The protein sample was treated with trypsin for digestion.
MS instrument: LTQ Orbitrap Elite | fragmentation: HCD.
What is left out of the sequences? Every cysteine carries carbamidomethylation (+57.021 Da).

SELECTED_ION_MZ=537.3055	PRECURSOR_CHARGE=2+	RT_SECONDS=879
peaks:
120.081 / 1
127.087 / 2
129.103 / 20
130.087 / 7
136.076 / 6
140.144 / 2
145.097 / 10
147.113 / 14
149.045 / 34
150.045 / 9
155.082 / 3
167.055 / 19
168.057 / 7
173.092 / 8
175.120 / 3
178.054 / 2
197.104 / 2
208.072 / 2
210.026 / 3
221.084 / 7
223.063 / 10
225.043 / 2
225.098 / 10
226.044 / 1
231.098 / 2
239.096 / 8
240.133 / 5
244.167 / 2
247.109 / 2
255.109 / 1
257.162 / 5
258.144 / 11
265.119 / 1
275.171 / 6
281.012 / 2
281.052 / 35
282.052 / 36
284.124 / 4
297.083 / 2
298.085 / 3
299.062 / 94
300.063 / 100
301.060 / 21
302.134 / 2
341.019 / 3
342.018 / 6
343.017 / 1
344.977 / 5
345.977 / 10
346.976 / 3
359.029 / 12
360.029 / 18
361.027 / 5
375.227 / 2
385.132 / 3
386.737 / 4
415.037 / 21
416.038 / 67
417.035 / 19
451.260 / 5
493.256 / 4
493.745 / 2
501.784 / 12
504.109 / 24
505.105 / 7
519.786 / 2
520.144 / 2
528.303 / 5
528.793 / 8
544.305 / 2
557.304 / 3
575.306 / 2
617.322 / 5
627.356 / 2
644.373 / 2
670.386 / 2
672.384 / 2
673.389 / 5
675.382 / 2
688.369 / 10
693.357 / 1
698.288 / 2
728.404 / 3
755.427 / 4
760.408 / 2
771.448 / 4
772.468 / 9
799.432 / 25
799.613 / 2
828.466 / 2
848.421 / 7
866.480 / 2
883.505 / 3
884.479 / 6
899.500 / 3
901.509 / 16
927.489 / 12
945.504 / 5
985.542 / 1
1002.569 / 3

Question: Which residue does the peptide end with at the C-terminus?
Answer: K (lysine).

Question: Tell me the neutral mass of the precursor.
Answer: Using (m/z − 1.00728) × 2, the mass is 1072.596 Da.

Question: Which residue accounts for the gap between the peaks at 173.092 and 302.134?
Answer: The gap is 129.042, which matches glutamate (E), residue mass 129.043.

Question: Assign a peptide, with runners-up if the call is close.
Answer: ATEVRLEQK
Confidence in the match: high, 90%

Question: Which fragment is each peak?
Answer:
129.103 → y1-18
130.087 → y1-17
145.097 → a2
147.113 → y1
155.082 → b2-18
173.092 → b2
257.162 → y2-18
258.144 → y2-17
275.171 → y2
284.124 → b3-18
302.134 → b3
386.737 → y6^2
451.260 → y7^2
501.784 → y8^2
528.793 → precursor-17^2
557.304 → b5
670.386 → b6
772.468 → y6
799.432 → b7
883.505 → y7-18
884.479 → y7-17
899.500 → a8
901.509 → y7
927.489 → b8

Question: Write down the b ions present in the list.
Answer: b2, b3, b5, b6, b7 and b8.